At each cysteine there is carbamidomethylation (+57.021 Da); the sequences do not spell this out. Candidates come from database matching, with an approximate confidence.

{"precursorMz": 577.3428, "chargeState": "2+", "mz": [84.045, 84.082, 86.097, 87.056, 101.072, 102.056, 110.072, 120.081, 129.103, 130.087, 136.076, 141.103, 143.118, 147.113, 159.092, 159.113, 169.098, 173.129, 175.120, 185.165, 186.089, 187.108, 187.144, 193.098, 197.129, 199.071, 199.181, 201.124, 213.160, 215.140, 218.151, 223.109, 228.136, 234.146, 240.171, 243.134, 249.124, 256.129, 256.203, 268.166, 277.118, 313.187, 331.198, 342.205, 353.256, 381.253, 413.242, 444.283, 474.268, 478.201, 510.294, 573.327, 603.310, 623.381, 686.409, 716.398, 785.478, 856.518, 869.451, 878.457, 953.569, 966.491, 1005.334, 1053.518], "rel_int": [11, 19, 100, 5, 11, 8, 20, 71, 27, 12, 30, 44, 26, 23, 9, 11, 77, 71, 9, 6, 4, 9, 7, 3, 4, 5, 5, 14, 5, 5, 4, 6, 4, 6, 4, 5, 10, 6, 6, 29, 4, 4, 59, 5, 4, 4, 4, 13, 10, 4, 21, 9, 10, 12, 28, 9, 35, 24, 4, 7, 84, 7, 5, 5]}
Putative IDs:
* SIPAVLEIPSK (99%)
PTMs: none; Chemical formula: C53H92N12O16; Theoretical neutral mass: 1152.6754 Da; Mass error: -3.8 ppm; Cleavages seen: 9 of 10; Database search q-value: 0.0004; Source protein: V-type proton ATPase subunit F (Atp6v1f, Q9D1K2); Protein's organism: Mus musculus
Assignments: 84.045 imm. E-H2O, 84.082 imm. K-NH3, 86.097 imm. L/I, 102.056 imm. E, 129.103 y1-H2O, 130.087 y1-NH3, 141.103 int PA-CO, 147.113 y1, 169.098 int PA, 173.129 a2, 185.165 int VL-CO, 201.124 b2, 213.160 int VL, 215.140 int LE-CO, 234.146 y2, 243.134 int LE, 268.166 int PAV, 313.187 y3-H2O, 331.198 y3, 342.205 int VLE, 381.253 int IPAV, 413.242 int AVLE, 444.283 y4, 510.294 int PAVLE, 573.327 y5, 623.381 int PAVLEI, 686.409 y6, 785.478 y7, 856.518 y8, 953.569 y9

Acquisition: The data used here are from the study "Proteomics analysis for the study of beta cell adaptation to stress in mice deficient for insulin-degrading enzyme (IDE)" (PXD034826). The material is from Mus musculus. The protease here was trypsin. For these measurements the instrument was timsTOF. Fragment peaks have been charge-reduced to 1+ wherever their charge could be determined.